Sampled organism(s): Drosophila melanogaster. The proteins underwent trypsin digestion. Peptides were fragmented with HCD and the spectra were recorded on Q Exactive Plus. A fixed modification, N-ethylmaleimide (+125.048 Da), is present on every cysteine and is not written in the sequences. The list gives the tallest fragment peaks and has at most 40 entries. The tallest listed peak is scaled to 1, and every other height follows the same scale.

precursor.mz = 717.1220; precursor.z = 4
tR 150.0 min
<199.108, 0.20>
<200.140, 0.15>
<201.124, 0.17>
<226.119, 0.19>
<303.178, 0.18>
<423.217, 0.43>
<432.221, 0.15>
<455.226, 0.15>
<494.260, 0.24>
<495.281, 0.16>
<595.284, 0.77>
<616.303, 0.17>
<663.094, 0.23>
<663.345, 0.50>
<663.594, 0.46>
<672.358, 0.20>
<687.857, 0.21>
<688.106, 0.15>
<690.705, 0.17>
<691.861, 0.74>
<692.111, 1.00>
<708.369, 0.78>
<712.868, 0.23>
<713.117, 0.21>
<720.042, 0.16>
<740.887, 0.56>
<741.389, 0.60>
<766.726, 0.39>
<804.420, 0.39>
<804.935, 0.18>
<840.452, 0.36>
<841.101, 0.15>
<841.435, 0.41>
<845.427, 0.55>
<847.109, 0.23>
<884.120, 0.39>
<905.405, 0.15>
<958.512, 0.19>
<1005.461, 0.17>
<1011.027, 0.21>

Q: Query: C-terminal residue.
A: R, arginine.

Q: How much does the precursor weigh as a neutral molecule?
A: 2864.459 Da, which is the difference m/z − 1.00728 multiplied by 4.

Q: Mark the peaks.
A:
199.108  b2
200.140  internal-AK
201.124  internal-SI
226.119  internal-PQ
303.178  y3
423.217  y7^2+
432.221  y4
455.226  b4
494.260  y13^3+
595.284  y5
672.358  y12^2+
691.861  y24^4+
692.111  y24^4+ 13C
708.369  y6
712.868  p-NH3^4+
713.117  p-NH3^4+ 13C
720.042  b19^3+
740.887  y13^2+
741.389  y13^2+ 13C
766.726  y20^3+
804.420  y21^3+
804.935  y14^2+
840.452  y15^2+
845.427  y7
847.109  y22^3+
958.512  y8
1011.027  b18^2+

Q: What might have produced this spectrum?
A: TPQQLNDEFIAKHNASILHLYEGAR (99%)